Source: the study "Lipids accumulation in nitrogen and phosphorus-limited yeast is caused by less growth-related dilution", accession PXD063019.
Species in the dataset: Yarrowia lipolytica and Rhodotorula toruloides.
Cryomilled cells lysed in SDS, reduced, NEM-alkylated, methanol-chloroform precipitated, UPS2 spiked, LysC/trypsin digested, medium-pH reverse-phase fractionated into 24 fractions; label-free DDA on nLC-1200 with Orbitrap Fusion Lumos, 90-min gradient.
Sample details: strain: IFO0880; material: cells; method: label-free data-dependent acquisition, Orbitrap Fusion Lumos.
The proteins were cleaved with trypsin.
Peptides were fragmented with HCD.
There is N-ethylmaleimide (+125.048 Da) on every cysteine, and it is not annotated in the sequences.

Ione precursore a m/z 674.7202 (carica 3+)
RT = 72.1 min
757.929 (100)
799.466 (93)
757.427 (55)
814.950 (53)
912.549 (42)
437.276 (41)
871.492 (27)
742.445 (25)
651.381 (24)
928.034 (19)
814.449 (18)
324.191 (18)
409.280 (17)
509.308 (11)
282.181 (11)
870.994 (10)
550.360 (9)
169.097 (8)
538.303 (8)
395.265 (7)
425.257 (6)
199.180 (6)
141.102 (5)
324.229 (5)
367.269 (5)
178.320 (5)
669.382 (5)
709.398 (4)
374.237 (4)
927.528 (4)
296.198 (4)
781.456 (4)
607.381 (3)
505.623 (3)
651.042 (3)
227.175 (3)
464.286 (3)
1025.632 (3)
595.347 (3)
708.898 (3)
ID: APLLNPDILPEAPPRPVGR (high, 90%)
Modifications: none; Monoisotopic mass: 2021.1422 Da; Precursor mass error: -1.7 ppm; Intensity explained: 43%; Cleavages seen: 9 of 18; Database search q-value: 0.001; Observed mass: 2021.139 Da
Interpreted peaks: y8^2+ = 425.257; y10^2+ +PE = 538.303; y12^2+ +IL = 651.381; y13^2+ +D = 708.898; y14^2+ +P = 757.427; y15^2+ +N = 814.449; y16^2+ +L = 870.994; y17^2+ +L = 927.528; y18^3+ +P = 651.042; b2 +AP = 169.097; b3 +L = 282.181; b4 +L = 395.265; b5 +N = 509.308; a2 = 141.102; a4 = 367.269; int PLL = 324.229; y13^2+ iso1 = 709.398; y14^2+ iso1 = 757.929